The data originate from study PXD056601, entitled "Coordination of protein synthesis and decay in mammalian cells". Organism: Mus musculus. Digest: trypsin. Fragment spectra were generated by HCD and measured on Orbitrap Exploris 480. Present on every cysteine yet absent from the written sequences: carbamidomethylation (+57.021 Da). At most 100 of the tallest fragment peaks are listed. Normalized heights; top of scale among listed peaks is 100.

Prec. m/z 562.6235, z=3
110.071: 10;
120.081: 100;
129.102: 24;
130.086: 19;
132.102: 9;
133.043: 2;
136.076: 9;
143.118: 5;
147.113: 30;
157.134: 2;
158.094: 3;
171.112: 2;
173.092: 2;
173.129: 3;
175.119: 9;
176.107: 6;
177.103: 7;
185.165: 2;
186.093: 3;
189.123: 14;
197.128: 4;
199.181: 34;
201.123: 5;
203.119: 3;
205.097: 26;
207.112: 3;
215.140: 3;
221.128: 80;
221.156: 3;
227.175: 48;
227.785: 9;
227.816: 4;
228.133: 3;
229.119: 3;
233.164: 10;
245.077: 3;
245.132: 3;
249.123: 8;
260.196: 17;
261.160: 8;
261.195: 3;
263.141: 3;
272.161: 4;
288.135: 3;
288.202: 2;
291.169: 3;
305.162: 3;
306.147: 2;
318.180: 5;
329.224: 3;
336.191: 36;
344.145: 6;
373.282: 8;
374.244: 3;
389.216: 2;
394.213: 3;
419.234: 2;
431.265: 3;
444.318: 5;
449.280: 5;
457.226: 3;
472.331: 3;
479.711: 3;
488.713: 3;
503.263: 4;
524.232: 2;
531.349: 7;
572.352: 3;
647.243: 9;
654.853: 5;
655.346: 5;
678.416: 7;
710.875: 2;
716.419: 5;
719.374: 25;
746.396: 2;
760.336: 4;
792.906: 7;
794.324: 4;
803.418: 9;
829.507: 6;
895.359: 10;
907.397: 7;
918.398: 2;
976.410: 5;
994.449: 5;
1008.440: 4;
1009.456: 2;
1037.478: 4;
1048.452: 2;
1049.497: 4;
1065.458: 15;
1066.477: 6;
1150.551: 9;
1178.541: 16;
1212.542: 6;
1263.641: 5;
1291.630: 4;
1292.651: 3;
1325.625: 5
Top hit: TFEDRMDLFSALIK
Confidence: confident
Mods: none
Elemental formula: C76H120N18O23S
Mass error: -0.5 ppm
Backbone bonds with an ion: 10 of 13
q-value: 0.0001
Neutral mass: 1684.849 Da
Stretches of unproven order: D4-D7
Ions assigned:
147.113,y1+
260.196,y2+
373.282,y3+
444.318,y4+
531.349,y5+
678.416,y6+
654.853,y11++
719.374,y12++
792.906,y13++
249.123,b2+
895.359,b7+
1008.440,b8+
129.102,y1-H2O+
130.086,y1-NH3+
221.128,a2+
272.161,internal SAL
288.135,internal FSA-H2O
306.147,internal FSA
120.081,imm. F